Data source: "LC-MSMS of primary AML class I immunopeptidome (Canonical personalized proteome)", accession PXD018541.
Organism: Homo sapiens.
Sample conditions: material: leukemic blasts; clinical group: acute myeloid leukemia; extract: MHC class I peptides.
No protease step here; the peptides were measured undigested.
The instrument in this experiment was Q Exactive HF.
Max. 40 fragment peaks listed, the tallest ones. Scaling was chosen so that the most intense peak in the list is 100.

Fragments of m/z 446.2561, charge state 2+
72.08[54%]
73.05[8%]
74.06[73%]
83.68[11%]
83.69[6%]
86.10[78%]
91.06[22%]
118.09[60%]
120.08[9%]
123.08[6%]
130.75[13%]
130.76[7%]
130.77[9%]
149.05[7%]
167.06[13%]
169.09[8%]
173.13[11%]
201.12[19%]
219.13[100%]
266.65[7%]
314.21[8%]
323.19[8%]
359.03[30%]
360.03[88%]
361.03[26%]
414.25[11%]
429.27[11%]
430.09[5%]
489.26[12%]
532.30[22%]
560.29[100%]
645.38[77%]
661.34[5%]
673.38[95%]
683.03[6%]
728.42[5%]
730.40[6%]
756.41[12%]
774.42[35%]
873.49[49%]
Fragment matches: 72.08 = V immonium, 74.06 = T immonium, 86.10 = L/I immonium, 118.09 = y1, 120.08 = F immonium, 201.12 = y2-H2O, 219.13 = y2, 314.21 = y3-H2O, 489.26 = b5, 532.30 = a6, 560.29 = b6, 645.38 = a7, 673.38 = b7, 756.41 = b8-H2O, 774.42 = b8
Potential peptides:
* GRFGAALTV [secure]
Mods: none
Formula: C40H66N12O11
Theoretical neutral mass: 890.4974 Da
Precursor mass error: +0.3 ppm
Matched intensity: 67%
Cleavages seen: 4 of 8
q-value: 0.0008
Order not fixed by the main ion series: G1-A5